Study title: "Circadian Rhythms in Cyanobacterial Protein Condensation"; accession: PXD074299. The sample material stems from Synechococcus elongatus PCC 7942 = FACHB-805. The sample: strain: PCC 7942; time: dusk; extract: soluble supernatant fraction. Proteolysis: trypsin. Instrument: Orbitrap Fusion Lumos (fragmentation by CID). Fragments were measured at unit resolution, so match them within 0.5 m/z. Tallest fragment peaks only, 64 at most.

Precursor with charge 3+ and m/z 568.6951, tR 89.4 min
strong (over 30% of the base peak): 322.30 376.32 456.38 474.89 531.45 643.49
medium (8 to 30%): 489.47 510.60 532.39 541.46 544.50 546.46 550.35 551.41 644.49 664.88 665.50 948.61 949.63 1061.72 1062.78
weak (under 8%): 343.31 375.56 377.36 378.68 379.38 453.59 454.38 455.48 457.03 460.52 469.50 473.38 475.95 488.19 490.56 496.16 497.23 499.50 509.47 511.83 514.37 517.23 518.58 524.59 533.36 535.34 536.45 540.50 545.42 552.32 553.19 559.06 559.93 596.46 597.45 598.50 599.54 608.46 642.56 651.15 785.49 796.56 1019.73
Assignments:
- y1, 376.32
- y2, 489.47
- y3, 546.46
- y4, 643.49
- y4^2+, 322.30
- y6^2+, 460.52
- b5, 785.49
- b6, 948.61
- b6^2+, 474.89
- b7, 1061.72
- b7^2+, 531.45
- b9^2+, 608.46
- b10^2+, 664.88
- y1 M+1, 377.36
- y2 M+1, 490.56
- y4 M+1, 644.49
- b6 M+1, 949.63
- b7 M+1, 1062.78
Candidate: [+229.1629]-VLTLEYLPGIK[+229.1629] (prob. 99%)
Modified residues: a TMT 6/10/11-plex tag on the N-terminus and a TMT 6/10/11-plex tag on K11
Molecular formula: C76[13C]8H140N14[15N]2O20
Intensity explained: 66%
From protein: ABC1 atypical kinase-like domain-containing protein (Synpcc7942_0868, Q31PX1)
Location: 264-274
Order not shown by the fragments: V1-E5